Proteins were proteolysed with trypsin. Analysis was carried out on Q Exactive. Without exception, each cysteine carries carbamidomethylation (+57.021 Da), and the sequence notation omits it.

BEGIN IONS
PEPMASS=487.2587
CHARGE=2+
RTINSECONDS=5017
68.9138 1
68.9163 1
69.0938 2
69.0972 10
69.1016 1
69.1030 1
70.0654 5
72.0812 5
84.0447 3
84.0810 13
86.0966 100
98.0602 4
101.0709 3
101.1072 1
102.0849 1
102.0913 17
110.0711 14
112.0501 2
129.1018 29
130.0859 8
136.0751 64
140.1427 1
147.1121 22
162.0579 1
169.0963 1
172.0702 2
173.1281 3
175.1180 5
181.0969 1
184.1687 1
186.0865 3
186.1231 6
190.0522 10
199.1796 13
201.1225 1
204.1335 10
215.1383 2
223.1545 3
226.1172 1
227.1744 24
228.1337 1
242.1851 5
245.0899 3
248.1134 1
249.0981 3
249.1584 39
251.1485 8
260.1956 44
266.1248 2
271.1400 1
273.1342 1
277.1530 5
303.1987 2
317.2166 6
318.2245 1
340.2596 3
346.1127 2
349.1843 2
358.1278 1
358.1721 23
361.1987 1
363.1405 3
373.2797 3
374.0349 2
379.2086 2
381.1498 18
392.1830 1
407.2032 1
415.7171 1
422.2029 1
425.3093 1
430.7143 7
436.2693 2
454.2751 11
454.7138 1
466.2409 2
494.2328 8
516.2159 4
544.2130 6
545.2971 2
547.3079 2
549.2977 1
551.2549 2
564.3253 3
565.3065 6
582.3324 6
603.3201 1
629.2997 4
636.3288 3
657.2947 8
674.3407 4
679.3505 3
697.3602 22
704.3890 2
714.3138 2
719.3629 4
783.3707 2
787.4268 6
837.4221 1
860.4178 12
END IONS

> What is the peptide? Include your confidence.
LYDQHLGK
P(correct): 0.99
Alternatives: none found

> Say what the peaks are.
84.0447 = imm Q-NH3; 84.0810 = imm K-NH3; 86.0966 = imm L/I; 101.0709 = imm Q; 101.1072 = imm K; 110.0711 = imm H; 129.1018 = y1-H2O; 130.0859 = y1-NH3; 136.0751 = imm Y; 147.1121 = y1; 186.1231 = y2-H2O; 204.1335 = y2; 223.1545 = internal HL-CO; 249.1584 = a2; 251.1485 = internal HL; 266.1248 = internal QH; 277.1530 = b2; 317.2166 = y3; 349.1843 = y6 2+; 379.2086 = internal QHL; 381.1498 = internal DQH; 392.1830 = b3; 422.2029 = y7-NH3 2+; 430.7143 = y7 2+; 454.2751 = y4; 494.2328 = internal DQHL; 544.2130 = internal YDQH; 565.3065 = y5-NH3; 582.3324 = y5; 629.2997 = a5; 657.2947 = b5; 679.3505 = y6-H2O; 697.3602 = y6; 860.4178 = y7

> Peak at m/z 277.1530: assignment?
At m/z 277.1530: b2, corresponding to the first 2 residues (LY), charge 1+.

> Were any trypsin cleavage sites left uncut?
Count: 0.